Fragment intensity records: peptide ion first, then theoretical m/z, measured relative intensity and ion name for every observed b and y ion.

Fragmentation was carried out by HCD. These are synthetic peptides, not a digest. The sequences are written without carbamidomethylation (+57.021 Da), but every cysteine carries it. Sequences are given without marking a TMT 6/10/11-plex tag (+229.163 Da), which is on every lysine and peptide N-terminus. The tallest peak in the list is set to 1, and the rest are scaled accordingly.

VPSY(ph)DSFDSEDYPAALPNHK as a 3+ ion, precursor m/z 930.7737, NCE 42
{257.171, 0.24} <y2^2>;{329.239, 1.00} <b1>;{362.719, 0.25} <y4^2>
{376.276, 0.87} <y1>;{513.335, 0.70} <y2>;{627.378, 0.20} <y3>
{724.430, 0.98} <y4>;{756.353, 0.10} <b4>;{837.514, 0.17} <y5>
{871.380, 0.31} <b5>;{958.412, 0.15} <b6>;{1076.641, 0.13} <y8>
{1105.480, 0.09} <b7>;{1220.507, 0.18} <b8>;{1551.609, 0.13} <b11>

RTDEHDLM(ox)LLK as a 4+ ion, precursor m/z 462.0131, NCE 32
{245.184, 0.02} <y2^2>;{290.154, 0.02} <b5^3>;{301.677, 0.06} <b3^2>
{328.496, 0.28} <b6^3>;{366.198, 0.20} <b4^2>;{376.276, 0.67} <y1>
{415.203, 0.30} <b8^3>;{434.727, 0.08} <b5^2>;{489.360, 0.49} <y2>
{492.241, 1.00} <b6^2>;{548.783, 0.48} <b7^2>;{602.346, 0.02} <b3>
{602.444, 0.24} <y3>;{622.301, 0.48} <b8^2>;{678.843, 0.06} <b9^2>
{749.479, 0.02} <y4>

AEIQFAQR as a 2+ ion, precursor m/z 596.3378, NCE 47
{175.119, 0.59} <y1>;{301.207, 0.27} <b1>;{303.178, 0.07} <y2>
{374.215, 0.08} <y3>;{430.250, 1.00} <b2>;{521.283, 0.07} <y4>
{543.334, 0.52} <b3>;{649.342, 0.05} <y5>;{671.393, 0.48} <b4>
{762.426, 0.09} <y6>;{818.461, 0.07} <b5>;{889.498, 0.02} <b6>
{891.468, 0.03} <y7>

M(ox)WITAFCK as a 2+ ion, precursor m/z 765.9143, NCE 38
{376.276, 0.58} <y1>;{377.206, 0.57} <b1>;{536.306, 0.76} <y2>
{563.285, 0.28} <b2>;{676.369, 0.16} <b3>;{683.375, 0.73} <y3>
{754.412, 0.73} <y4>;{777.417, 0.09} <b4>;{848.454, 0.07} <b5>
{855.460, 1.00} <y5>;{968.544, 0.39} <y6>;{995.522, 0.03} <b6>
{1154.623, 0.31} <y7>

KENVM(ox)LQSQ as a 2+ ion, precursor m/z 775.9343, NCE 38
{147.076, 0.29} <y1>;{234.108, 0.30} <y2>;{362.167, 0.07} <y3>
{465.295, 0.71} <b4^2>;{475.251, 0.02} <y4>;{538.812, 1.00} <b5^2>
{587.428, 0.13} <b1>;{595.354, 0.42} <b6^2>;{659.384, 0.36} <b7^2>
{702.900, 0.12} <b8^2>;{716.471, 0.08} <b2>;{830.514, 0.22} <b3>
{929.582, 0.21} <b4>;{1076.617, 0.11} <b5>;{1189.702, 0.04} <b6>
{1317.760, 0.02} <b7>

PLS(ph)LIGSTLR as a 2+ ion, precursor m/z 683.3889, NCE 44
{175.119, 1.00} <y1>;{288.203, 0.16} <y2>;{327.223, 0.05} <b1>
{389.251, 0.07} <y3>;{440.307, 0.29} <b2>;{476.283, 0.08} <y4>
{533.304, 0.22} <y5>;{646.388, 0.17} <y6>;{759.472, 0.17} <y7>

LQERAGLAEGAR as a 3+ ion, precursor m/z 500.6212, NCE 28
{175.119, 0.50} <y1>;{252.132, 0.04} <y5^2>;{303.178, 0.62} <y3>
{343.254, 0.14} <b1>;{378.732, 0.43} <b4^2>;{414.250, 0.03} <b5^2>
{432.220, 0.17} <y4>;{442.761, 0.07} <b6^2>;{450.754, 0.54} <y9^2>
{471.313, 0.18} <b2>;{503.257, 0.45} <y5>;{515.275, 0.06} <y10^2>
{534.822, 0.24} <b8^2>;{599.343, 1.00} <b9^2>;{600.355, 0.30} <b3>
{616.341, 0.09} <y6>;{627.854, 0.52} <b10^2>;{663.372, 0.65} <b11^2>
{673.363, 0.61} <y7>;{744.400, 0.22} <y8>

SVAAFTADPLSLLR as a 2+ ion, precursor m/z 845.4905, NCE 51
{175.119, 0.73} <y1>;{288.203, 0.13} <y2>;{317.202, 1.00} <b1>
{401.287, 0.05} <y3>;{416.271, 0.60} <b2>;{487.308, 0.79} <b3>
{488.319, 0.13} <y4>;{558.345, 0.66} <b4>;{601.403, 0.02} <y5>
{698.456, 0.52} <y6>;{705.413, 0.20} <b5>;{806.461, 0.07} <b6>
{877.498, 0.02} <b7>;{992.525, 0.12} <b8>

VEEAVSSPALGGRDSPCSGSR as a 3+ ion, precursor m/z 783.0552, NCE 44
{175.119, 0.49} <y1>;{262.151, 0.05} <y2>;{319.172, 0.08} <y3>
{329.239, 0.35} <b1>;{406.204, 0.12} <y4>;{458.281, 0.41} <b2>
{539.738, 0.01} <y10^2>;{566.235, 0.04} <y5>;{568.249, 0.01} <y11^2>
{587.324, 0.82} <b3>;{624.791, 0.01} <y12^2>;{658.361, 1.00} <b4>
{663.288, 0.20} <y6>;{708.836, 0.03} <y14^2>;{750.320, 0.57} <y7>
{757.429, 0.29} <b5>;{844.461, 0.16} <b6>;{865.347, 0.09} <y8>
{880.921, 0.02} <y18^2>;{931.493, 0.09} <b7>;{1099.583, 0.03} <b9>

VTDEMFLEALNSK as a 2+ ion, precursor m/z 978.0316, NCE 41
{329.239, 0.54} <b1>;{376.276, 0.30} <y1>;{430.286, 0.17} <b2>
{463.308, 0.34} <y2>;{545.313, 1.00} <b3>;{577.351, 0.33} <y3>
{674.356, 0.75} <b4>;{690.435, 0.19} <y4>;{761.472, 0.21} <y5>
{805.396, 0.61} <b5>;{890.514, 0.11} <y6>;{952.465, 0.48} <b6>
{1003.599, 0.07} <y7>;{1065.549, 0.20} <b7>;{1150.667, 0.05} <y8>
{1194.591, 0.25} <b8>;{1265.629, 0.10} <b9>;{1281.707, 0.02} <y9>
{1378.713, 0.02} <b10>;{1410.750, 0.02} <y10>;{1492.755, 0.01} <b11>
{1626.825, 0.01} <y12>

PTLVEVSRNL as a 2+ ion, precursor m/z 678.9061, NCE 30
{246.145, 0.11} <y2>;{428.271, 0.28} <b2>;{489.278, 0.10} <y4>
{541.355, 0.40} <b3>;{556.337, 1.00} <b8^2>;{588.346, 0.54} <y5>
{613.359, 0.65} <b9^2>;{640.423, 0.44} <b4>;{717.389, 0.27} <y6>
{769.466, 0.95} <b5>;{816.457, 0.35} <y7>;{868.534, 0.32} <b6>
{929.541, 0.16} <y8>;{955.566, 0.15} <b7>;{1030.589, 0.18} <y9>